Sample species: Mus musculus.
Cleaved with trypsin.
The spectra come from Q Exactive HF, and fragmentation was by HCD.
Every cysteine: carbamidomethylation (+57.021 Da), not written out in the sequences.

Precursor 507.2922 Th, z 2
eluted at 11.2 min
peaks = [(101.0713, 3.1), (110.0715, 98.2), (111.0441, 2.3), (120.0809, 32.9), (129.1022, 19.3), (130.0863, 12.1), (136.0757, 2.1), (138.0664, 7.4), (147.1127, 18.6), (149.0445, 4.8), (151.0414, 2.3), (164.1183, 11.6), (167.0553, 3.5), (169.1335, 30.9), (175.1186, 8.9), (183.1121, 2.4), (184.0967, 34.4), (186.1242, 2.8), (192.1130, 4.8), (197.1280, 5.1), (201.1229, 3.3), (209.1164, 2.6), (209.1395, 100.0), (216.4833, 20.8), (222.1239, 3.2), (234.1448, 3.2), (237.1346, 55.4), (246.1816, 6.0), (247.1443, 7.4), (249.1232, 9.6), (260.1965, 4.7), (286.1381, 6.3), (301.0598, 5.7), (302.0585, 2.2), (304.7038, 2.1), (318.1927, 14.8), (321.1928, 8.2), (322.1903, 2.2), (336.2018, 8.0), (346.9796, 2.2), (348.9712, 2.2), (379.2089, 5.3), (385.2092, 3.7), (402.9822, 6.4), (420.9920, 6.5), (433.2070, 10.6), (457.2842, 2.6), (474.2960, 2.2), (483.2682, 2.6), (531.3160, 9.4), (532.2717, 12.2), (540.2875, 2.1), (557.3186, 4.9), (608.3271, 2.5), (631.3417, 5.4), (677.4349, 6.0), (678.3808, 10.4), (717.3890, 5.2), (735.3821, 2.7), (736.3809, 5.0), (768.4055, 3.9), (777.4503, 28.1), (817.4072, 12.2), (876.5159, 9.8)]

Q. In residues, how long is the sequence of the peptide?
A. Its length is 8 residues.

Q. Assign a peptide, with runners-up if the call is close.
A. HVVFGK[Succinyl]VK
Confidence in the match: confident, 99%

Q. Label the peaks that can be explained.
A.
Imm-H	110.07
Imm-F	120.08
y1-H2O	129.10
y1-NH3	130.09
y1	147.11
a2	209.14
b2	237.13
y2	246.18
internal VF	247.14
internal GK[Succinyl]	286.14
b3-H2O	318.19
b3	336.20
internal GK[Succinyl]V	385.21
internal FGK[Succinyl]	433.21
y3	474.30
b4	483.27
y4	531.32
b5	540.29
y5	678.38
b6	768.41
y6	777.45
y7	876.52

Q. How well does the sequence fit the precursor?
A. Using the theoretical m/z of 507.2926, one obtains an error of -0.7 ppm.

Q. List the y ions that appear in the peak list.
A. y1, y2, y3, y4, y5, y6 and y7.

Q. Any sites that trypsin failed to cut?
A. No site was missed.

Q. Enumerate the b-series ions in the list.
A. b2, b3, b4, b5 and b6.